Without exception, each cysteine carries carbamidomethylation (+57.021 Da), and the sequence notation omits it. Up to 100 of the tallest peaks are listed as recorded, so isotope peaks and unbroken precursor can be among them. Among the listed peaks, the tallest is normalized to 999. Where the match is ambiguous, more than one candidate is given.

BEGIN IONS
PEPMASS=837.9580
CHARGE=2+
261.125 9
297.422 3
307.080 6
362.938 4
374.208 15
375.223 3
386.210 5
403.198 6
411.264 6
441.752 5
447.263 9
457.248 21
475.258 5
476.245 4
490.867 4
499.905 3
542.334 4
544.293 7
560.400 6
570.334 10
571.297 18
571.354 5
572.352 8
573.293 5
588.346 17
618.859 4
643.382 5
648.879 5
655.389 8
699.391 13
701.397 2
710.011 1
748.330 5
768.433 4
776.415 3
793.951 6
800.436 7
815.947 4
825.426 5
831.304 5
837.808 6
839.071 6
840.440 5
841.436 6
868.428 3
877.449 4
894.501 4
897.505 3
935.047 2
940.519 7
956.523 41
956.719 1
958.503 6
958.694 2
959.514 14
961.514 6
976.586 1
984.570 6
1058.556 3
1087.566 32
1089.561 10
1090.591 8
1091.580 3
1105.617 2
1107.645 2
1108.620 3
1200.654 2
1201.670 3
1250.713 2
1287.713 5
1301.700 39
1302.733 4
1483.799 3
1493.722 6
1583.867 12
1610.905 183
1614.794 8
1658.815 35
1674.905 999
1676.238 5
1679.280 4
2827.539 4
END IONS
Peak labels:
- p, 1674.905
- y(9), 956.523
- y(12), 1301.700
- y(10), 1087.566
- b(4)-H2O, 457.248
- y(5), 571.297
- b(5), 588.346
- b(3), 374.208
- y(6), 699.391
- b(5)-H2O, 570.334
- b(2), 261.125
- a(4), 447.263
- b(6)-CH4SO, 655.389
- y(10)(2+), 544.293
- b(9)-H2O, 958.503
- b(4), 475.258
- b(8), 877.449
- b(11), 1201.670
- b(7), 776.415
- y(11), 1200.654
Top hit: M(+15.99)LITIMGTVKPNANR (90%)
Mods: oxidation on M1
Formula: C71H127N21O21S2
Explained intensity: 71%
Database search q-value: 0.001
Taxon: Mus musculus
Measured neutral mass: 1673.901 Da

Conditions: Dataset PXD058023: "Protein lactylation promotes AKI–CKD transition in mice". The origin of the sample is Mus musculus. Recorded for this sample: material: kidney. Digestion enzyme: trypsin. Spectra from timsTOF Pro. Fragment m/z values are singly charged equivalents where a charge could be assigned, and as recorded otherwise.